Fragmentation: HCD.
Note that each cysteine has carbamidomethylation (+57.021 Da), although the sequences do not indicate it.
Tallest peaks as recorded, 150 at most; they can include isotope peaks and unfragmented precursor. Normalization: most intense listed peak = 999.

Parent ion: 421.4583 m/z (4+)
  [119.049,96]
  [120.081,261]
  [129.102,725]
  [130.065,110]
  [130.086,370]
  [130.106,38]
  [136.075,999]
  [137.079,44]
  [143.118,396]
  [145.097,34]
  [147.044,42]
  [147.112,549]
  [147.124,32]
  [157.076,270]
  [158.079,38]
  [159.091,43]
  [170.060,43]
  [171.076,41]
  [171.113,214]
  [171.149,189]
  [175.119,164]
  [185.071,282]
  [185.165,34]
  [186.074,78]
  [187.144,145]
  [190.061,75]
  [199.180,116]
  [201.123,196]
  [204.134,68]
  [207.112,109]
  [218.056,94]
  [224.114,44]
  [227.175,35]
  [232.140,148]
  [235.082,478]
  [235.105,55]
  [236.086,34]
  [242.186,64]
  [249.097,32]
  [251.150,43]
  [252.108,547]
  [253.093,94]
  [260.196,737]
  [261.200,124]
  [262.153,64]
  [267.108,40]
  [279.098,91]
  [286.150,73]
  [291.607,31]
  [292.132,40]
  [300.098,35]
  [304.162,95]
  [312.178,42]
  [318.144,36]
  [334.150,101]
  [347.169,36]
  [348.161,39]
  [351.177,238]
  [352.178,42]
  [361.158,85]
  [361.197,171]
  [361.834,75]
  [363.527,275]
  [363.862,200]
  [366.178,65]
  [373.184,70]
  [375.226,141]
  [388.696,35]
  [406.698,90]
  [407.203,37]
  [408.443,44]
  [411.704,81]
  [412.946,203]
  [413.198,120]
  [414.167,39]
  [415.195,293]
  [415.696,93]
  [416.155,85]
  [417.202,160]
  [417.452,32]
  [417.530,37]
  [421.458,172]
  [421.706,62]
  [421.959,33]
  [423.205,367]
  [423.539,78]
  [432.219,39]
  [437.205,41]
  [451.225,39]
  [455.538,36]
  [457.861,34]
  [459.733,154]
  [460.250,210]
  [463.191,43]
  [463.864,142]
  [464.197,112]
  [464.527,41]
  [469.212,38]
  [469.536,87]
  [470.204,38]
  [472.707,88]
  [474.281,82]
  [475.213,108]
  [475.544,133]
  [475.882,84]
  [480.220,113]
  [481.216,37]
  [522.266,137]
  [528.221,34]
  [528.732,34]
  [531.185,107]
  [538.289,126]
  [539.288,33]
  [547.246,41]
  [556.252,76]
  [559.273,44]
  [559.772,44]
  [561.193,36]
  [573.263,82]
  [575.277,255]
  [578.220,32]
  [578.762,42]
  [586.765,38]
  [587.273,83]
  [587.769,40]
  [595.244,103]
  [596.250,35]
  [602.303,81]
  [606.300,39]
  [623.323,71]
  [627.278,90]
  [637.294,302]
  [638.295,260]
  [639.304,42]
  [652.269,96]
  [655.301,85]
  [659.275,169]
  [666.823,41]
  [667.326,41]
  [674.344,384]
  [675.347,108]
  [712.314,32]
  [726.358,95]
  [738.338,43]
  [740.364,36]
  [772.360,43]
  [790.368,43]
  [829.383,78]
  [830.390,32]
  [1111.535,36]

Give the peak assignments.
y1 +K = 147.11, y2 +I = 260.20, y3 +D = 375.23, y4 +Y = 538.29, y6 +DH = 790.37, y7++ +K = 459.73, y9+++ +GL = 363.53, y10++ +D = 602.30, y11++ +E = 666.82, b2 +NH = 252.11, b3 +V = 351.18, b4 +E = 480.22, b5 +D = 595.24, b6 +G = 652.27, b10++ = 573.26, b12++ +YD = 712.31, b12+++ = 475.21, y1-H2O = 129.10, y1-NH3 = 130.09, y2-H2O = 242.19, y6-H2O = 772.36, y7-NH3++ = 451.23, b2-NH3 = 235.08, b3-NH3 = 334.15, b4-NH3 = 463.19, b5-NH3 = 578.22, a2 = 224.11, precursor-NH3++++ = 417.20, precursor++++ = 421.46, int HVE = 366.18, int DHY = 416.16, int DHYD = 531.19, immonium Y = 136.08, y1-H2O isotope = 130.11, immonium Y isotope = 137.08, b2-NH3 isotope = 236.09, y2 isotope = 261.20, b3 isotope = 352.18, y9+++ isotope = 363.86, precursor-NH3++++ isotope = 417.45, precursor++++ isotope = 421.71, precursor++++ 2nd isotope = 421.96, b12+++ isotope = 475.54, b12+++ 2nd isotope = 475.88, y4 isotope = 539.29, b5 isotope = 596.25, y11++ isotope = 667.33

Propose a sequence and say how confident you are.
NHVEDGLKDHYDIK
Confidence: 99%

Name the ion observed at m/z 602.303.
mz=602.303; ion=y10++; description=the last 10 residues (DGLKDHYDIK), charge 2+